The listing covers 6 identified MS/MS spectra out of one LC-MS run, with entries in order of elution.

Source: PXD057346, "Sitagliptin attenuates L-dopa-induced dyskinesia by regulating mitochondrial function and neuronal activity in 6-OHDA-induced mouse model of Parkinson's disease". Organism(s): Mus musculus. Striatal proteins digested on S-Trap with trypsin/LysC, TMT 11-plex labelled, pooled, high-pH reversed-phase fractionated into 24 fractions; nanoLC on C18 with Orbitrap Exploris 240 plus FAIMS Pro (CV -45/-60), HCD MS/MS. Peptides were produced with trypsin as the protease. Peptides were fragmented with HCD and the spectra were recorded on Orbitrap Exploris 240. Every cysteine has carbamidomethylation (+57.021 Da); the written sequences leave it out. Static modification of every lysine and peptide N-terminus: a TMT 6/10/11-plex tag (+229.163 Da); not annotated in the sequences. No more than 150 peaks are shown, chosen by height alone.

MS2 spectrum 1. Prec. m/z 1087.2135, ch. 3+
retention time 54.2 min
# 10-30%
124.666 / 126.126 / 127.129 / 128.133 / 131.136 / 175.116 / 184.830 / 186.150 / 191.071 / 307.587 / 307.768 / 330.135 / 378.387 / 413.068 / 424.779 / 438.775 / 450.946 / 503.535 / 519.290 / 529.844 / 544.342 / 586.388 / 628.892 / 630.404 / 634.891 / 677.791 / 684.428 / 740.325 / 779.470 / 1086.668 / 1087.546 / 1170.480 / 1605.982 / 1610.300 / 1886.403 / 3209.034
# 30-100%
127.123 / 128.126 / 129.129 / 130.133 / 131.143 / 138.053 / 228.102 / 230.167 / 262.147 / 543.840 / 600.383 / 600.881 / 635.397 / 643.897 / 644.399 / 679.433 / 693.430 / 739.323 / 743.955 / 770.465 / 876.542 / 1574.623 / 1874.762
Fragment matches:
mz,ion
126.126,reporter ion
127.123,reporter ion
127.129,reporter ion
128.126,reporter ion
128.133,reporter ion
129.129,reporter ion
130.133,reporter ion
131.136,reporter ion
131.143,reporter ion
175.116,y1
230.167,cleaved tag
262.147,y2
438.775,b4^2
519.290,b3
543.840,b6^2
544.342,b6^2 13C
600.383,b7^2
600.881,b7^2 13C
634.891,b8-18^2
635.397,b8-18^2 13C
643.897,b8^2
644.399,b8^2 13C
684.428,b9-18^2
693.430,b9^2
739.323,y6
740.325,y6 13C
743.955,b10^2
770.465,b11-18^2
779.470,b11^2
876.542,b4
1170.480,y10
1574.623,y14
1874.762,y17
Putative IDs:
1. TTSKPLISVTAQSSTESTQDAYQDSR (0.90)
Modifications: only the fixed ones
Chemical formula: C131[13C]8H229N35[15N]2O52
Calculated mass: 3258.6621 Da
Cleavages seen: 13 of 25
Stretches of unproven order: T1-S3, P5-L6, S13-E16, S17-D20, A21-D24

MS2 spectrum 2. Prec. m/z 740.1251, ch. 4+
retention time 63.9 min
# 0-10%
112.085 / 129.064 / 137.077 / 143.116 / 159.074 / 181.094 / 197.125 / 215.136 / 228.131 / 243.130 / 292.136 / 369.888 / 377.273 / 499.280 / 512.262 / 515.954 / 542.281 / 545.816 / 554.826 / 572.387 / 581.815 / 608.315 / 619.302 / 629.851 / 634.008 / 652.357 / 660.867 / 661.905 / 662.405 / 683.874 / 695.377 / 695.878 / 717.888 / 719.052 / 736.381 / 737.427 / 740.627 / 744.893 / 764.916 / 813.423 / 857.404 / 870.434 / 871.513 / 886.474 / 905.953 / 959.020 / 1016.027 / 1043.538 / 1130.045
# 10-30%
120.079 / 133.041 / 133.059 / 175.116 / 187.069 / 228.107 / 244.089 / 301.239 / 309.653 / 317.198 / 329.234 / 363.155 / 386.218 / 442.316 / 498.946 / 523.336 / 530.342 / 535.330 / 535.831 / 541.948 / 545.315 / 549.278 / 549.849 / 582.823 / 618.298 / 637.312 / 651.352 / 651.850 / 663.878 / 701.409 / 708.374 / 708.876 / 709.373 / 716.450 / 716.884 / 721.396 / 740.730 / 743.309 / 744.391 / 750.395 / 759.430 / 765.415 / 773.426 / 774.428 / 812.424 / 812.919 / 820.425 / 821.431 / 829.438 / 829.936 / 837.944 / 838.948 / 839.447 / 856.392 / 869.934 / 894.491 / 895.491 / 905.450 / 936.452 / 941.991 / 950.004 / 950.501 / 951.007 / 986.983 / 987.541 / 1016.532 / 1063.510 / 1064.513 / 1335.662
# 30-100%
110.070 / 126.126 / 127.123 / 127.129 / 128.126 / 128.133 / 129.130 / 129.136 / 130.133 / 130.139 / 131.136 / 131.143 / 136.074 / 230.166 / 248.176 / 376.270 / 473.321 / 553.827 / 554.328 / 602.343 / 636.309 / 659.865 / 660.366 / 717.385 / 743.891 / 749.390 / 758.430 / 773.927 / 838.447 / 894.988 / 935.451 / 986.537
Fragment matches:
mz,ion
110.070,imm. H
112.085,imm. R-17
126.126,reporter ion
127.123,reporter ion
127.129,reporter ion
128.126,reporter ion
128.133,reporter ion
129.130,reporter ion
129.136,reporter ion
130.133,reporter ion
130.139,reporter ion
131.136,reporter ion
131.143,reporter ion
133.041,imm. C(cam)
136.074,imm. Y
137.077,imm. Y 13C
230.166,cleaved tag
301.239,a1
329.234,b1
376.270,y1
377.273,y1 13C
442.316,b2
473.321,y2
535.330,y7^2
535.831,y7^2 13C
541.948,y11^3
542.281,y11^3 13C
572.387,y3
602.343,b3
663.878,y9^2
701.409,b4
743.891,y10^2
744.391,y10^2 13C
744.893,y10^2 13C2
758.430,b5
759.430,b5 13C
812.424,y11^2
812.919,y11^2 13C
813.423,y11^2 13C2
869.934,y12^2
870.434,y12^2 13C
871.513,b6
905.450,y13^2
905.953,y13^2 13C
986.983,y14^2
Putative IDs:
1. VICVGLNYADHCQEQNVRVPK (0.90)
Modifications: only the fixed ones
Chemical formula: C122[13C]8H211N35[15N]2O37S2
Calculated mass: 2956.5417 Da
Cleavages seen: 16 of 20
Stretches of unproven order: Q13-E14, Q15-R18

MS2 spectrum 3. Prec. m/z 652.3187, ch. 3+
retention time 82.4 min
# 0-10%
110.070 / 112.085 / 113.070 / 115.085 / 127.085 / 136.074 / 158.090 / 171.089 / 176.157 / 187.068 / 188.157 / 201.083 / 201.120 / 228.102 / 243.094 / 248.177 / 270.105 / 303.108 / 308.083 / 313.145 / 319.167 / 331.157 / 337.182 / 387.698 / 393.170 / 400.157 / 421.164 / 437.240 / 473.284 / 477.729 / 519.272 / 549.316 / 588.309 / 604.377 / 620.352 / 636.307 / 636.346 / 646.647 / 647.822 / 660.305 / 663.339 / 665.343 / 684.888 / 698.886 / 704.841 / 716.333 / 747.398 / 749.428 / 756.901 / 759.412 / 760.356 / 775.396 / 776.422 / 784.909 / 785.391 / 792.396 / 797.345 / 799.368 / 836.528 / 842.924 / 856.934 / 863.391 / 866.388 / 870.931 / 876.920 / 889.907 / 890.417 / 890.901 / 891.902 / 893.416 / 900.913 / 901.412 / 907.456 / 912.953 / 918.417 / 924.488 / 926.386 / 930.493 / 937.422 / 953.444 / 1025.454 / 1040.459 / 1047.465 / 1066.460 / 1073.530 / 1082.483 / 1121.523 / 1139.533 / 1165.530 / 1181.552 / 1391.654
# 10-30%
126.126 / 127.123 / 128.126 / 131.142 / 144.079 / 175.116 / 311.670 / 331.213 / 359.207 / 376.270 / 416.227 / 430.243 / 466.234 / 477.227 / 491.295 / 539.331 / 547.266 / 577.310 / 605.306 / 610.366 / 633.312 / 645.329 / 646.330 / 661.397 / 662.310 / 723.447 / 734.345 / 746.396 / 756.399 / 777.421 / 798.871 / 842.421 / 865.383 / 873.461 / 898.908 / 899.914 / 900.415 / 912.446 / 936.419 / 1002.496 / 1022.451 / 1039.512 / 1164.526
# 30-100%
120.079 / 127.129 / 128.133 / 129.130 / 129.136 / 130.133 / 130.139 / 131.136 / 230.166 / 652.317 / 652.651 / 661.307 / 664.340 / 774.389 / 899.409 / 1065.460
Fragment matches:
mz,ion
112.085,imm. R-17
120.079,imm. F
126.126,reporter ion
127.123,reporter ion
127.129,reporter ion
128.126,reporter ion
128.133,reporter ion
129.130,reporter ion
129.136,reporter ion
130.133,reporter ion
130.139,reporter ion
131.136,reporter ion
131.142,reporter ion
158.090,y1-17
175.116,y1
201.083,internal EA
230.166,cleaved tag
303.108,internal GMN
311.670,y5^2
319.167,y3
331.213,a1
359.207,b1
416.227,b2
466.234,y4
477.227,y8^2
477.729,y8^2 13C
519.272,a3
547.266,b3
605.306,y5-17
633.312,a4
646.647,p-17^3
647.822,y11^2
652.317,p^3
652.651,p^3 13C
661.307,b4
662.310,b4 13C
704.841,y12^2
734.345,y6-17
746.396,a5
747.398,a5 13C
774.389,b5
775.396,b5 13C
798.871,y14^2
799.368,y14^2 13C
865.383,y7-17
866.388,y7-17 13C
873.461,b6
936.419,y8-17
937.422,y8-17 13C
953.444,y8
1002.496,b7
1065.460,y9-17
1066.460,y9-17 13C
1073.530,b8
1082.483,y9
1164.526,y10-17
1165.530,y10-17 13C
1181.552,y10
1391.654,y12-17
Putative IDs:
1. EGMNIVEAMERFGSR (0.99)
Modifications: only the fixed ones
Chemical formula: C79[13C]4H136N23[15N]O26S2
Calculated mass: 1953.9604 Da
Cleavages seen: 12 of 14
Stretches of unproven order: M9-E10, G13-S14

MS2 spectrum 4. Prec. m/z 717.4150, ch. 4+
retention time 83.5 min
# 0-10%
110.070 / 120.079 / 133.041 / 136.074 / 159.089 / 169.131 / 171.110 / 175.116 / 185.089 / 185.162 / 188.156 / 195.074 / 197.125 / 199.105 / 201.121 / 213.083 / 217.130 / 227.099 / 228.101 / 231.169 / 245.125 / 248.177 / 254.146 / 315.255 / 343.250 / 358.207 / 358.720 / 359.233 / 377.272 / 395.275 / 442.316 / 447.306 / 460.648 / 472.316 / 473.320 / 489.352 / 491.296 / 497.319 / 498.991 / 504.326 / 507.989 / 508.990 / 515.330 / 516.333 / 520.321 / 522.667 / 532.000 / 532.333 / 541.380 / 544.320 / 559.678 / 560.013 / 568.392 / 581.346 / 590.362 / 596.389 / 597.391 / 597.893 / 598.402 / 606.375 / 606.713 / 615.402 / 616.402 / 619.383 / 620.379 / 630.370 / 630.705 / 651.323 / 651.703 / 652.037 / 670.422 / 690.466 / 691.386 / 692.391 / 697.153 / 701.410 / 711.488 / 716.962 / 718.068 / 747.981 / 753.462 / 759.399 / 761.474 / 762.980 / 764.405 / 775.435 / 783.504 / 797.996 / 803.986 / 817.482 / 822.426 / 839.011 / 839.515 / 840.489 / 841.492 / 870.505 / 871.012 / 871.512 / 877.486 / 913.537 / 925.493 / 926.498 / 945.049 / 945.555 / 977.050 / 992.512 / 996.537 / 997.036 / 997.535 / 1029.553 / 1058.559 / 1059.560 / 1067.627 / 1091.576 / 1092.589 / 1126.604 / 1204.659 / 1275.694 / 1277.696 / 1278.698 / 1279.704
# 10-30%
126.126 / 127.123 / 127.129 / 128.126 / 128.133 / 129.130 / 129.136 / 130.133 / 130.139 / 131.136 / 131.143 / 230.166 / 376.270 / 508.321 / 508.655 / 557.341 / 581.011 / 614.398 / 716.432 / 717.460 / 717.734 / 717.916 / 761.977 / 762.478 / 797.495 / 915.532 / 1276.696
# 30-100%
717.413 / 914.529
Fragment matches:
mz,ion
120.079,imm. F
126.126,reporter ion
127.123,reporter ion
127.129,reporter ion
128.126,reporter ion
128.133,reporter ion
129.130,reporter ion
129.136,reporter ion
130.133,reporter ion
130.139,reporter ion
131.136,reporter ion
131.143,reporter ion
175.116,y1
230.166,cleaved tag
231.169,cleaved tag 13C
358.207,internal PFL
358.720,y6^2
359.233,y3
472.316,y4
508.321,b9^3
508.655,b9^3 13C
508.990,b9^3 13C2
532.000,b10^3
532.333,b10^3 13C
581.011,b11^3
581.346,b11^3 13C
597.893,b6-17^2
619.383,y5
651.703,b13^3
652.037,b13^3 13C
701.410,p-64^4
717.413,p^4
753.462,b9-17^2
761.977,b9^2
762.478,b9^2 13C
762.980,b9^2 13C2
797.495,b10^2
797.996,b10^2 13C
817.482,y7
871.012,b11^2
871.512,b11^2 13C
914.529,y8
915.532,y8 13C
977.050,b13^2
1029.553,y9
1126.604,y10
Putative IDs:
1. KLLLREPVDAM[+15.9949]PDPTPFLLAR (0.99)
Modifications: oxidation on M11
Chemical formula: C126[13C]8H222N30[15N]2O34S
Calculated mass: 2865.6556 Da
Cleavages seen: 11 of 20
Stretches of unproven order: K1-D9, L19-A20

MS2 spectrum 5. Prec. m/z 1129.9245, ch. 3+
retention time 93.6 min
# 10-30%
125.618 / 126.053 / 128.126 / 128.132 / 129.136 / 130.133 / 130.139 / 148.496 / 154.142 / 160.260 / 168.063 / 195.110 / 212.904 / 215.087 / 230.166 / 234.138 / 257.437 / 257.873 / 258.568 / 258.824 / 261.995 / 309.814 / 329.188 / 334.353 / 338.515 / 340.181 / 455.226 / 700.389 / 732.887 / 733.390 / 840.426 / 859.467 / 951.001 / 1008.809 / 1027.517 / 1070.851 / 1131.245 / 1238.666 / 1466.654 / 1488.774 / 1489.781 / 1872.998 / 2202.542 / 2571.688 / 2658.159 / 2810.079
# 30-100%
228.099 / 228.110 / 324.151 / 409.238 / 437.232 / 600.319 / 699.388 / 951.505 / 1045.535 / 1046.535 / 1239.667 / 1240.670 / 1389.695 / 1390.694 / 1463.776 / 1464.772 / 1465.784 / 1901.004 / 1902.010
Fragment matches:
mz,ion
128.126,reporter ion
128.132,reporter ion
129.136,reporter ion
130.133,reporter ion
130.139,reporter ion
230.166,cleaved tag
324.151,internal PPE
329.188,y3
340.181,internal PEL
437.232,internal PPEL
600.319,b4
699.388,b5
700.389,b5 13C
840.426,b7-17
1027.517,b9-18
1045.535,b9
1046.535,b9 13C
1238.666,y12
1389.695,b13
1390.694,b13 13C
1463.776,y15
1464.772,y15 13C
1465.784,y15 13C2
1488.774,b14
1489.781,b14 13C
Putative IDs:
1. GQGQVSASTISSGVPPELPGAPTNLGISNIGPR (0.90)
Modifications: only the fixed ones
Chemical formula: C143[13C]4H244N41[15N]O49
Calculated mass: 3386.7997 Da
Cleavages seen: 8 of 32
Stretches of unproven order: G1-Q4, S6-T9, I10-G13, P15-L18, P19-A21, P22-I30, G31-R33

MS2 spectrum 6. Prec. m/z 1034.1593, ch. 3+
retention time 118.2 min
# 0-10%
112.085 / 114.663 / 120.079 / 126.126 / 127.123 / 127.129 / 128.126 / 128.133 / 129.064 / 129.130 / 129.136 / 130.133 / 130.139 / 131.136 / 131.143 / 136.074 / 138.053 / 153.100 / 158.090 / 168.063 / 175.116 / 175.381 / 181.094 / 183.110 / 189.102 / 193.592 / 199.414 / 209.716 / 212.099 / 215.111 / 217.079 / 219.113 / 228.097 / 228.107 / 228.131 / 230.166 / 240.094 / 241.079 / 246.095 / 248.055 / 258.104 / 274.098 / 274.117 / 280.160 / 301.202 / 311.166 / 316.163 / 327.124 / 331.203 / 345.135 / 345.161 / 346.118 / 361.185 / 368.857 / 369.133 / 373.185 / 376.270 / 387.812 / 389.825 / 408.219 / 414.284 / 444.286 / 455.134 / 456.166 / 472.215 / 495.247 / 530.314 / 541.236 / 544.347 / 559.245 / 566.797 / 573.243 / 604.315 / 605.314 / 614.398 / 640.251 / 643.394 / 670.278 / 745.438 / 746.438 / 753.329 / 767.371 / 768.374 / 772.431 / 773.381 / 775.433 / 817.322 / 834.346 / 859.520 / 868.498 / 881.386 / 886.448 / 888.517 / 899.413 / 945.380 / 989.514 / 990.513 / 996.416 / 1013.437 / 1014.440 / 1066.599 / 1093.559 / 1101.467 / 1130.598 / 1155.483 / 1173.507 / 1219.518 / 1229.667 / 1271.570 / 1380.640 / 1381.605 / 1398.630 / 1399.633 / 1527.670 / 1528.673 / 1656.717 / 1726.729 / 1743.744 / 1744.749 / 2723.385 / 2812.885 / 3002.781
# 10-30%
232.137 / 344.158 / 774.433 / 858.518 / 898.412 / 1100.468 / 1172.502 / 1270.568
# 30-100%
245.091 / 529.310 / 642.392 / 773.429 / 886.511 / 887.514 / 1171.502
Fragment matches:
mz,ion
112.085,imm. R-17
126.126,reporter ion
127.123,reporter ion
127.129,reporter ion
128.126,reporter ion
128.133,reporter ion
129.130,reporter ion
129.136,reporter ion
130.133,reporter ion
130.139,reporter ion
131.136,reporter ion
131.143,reporter ion
136.074,imm. Y
158.090,y1-17
175.116,y1
215.111,y2-17
217.079,internal SE
228.131,internal VQ
230.166,cleaved tag
232.137,y2
240.094,internal EQ-18
245.091,internal PM[+15.9949]
246.095,internal PM[+15.9949] 13C
258.104,internal EQ
274.098,internal ASD
274.117,internal CL
301.202,b1
327.124,internal QSE-18
331.203,y3
344.158,internal PM[+15.9949]V
345.135,internal QSE
345.161,internal PM[+15.9949]V 13C
346.118,internal SEE
373.185,internal CLV
414.284,b2
444.286,y4
455.134,internal MYC
472.215,internal PM[+15.9949]VQ
529.310,b3
530.314,b3 13C
559.245,internal PM[+15.9949]VQS
604.315,y5
605.314,y5 13C
614.398,a4
642.392,b4
643.394,b4 13C
745.438,a5
746.438,a5 13C
767.371,y6
768.374,y6 13C
773.429,b5
774.433,b5 13C
775.433,b5 13C2
858.518,a6
859.520,a6 13C
868.498,b6-18
881.386,y7-17
886.511,b6
887.514,b6 13C
888.517,b6 13C2
898.412,y7
899.413,y7 13C
996.416,y8-17
1013.437,y8
1014.440,y8 13C
1066.599,b8-64
1100.468,y9
1101.467,y9 13C
1130.598,b8
1171.502,y10
1172.502,y10 13C
1173.507,y10 13C2
1229.667,b9
1270.568,y11
1271.570,y11 13C
1381.605,y12-17
1398.630,y12
1399.633,y12 13C
1527.670,y13
1528.673,y13 13C
1656.717,y14
1743.744,y15
1744.749,y15 13C
Putative IDs:
1. ALDIMIPM[+15.9949]VQSEEQVASDMYCLVGR (0.99)
Modifications: oxidation on M8
Chemical formula: C129[13C]4H219N32[15N]O43S4
Calculated mass: 3099.4952 Da
Cleavages seen: 23 of 24
Stretches of unproven order: P7-M8